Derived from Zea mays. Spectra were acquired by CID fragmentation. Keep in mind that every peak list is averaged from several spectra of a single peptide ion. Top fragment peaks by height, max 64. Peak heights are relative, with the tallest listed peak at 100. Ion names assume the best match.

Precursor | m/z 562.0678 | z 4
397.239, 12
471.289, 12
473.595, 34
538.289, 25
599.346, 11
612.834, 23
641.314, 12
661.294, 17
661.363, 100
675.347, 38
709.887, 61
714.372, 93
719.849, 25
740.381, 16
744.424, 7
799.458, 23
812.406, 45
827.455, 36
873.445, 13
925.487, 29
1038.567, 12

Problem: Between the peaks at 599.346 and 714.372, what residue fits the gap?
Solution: Gap of 115.026 observed, consistent with residue mass 115.027 for aspartate (D).

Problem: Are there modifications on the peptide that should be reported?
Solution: Negative.

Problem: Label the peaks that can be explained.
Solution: [(538.289, "y4"), (675.347, "y5"), (812.406, "y6"), (925.487, "y7"), (1038.567, "y8"), (612.834, "y10++"), (661.363, "y11++"), (709.887, "y12++"), (473.595, "y12+++"), (471.289, "b4"), (599.346, "b5"), (714.372, "b6"), (827.455, "b7"), (799.458, "a7"), (397.239, "internal-PSVI")]

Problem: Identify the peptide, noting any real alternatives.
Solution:
1) FPLLQDLPPSVILHHLYSR, probability 98%

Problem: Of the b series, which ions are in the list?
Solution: b4, b5, b6 and b7.

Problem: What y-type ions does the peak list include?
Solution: y4, y5, y6, y7, y8, y10, y11 and y12.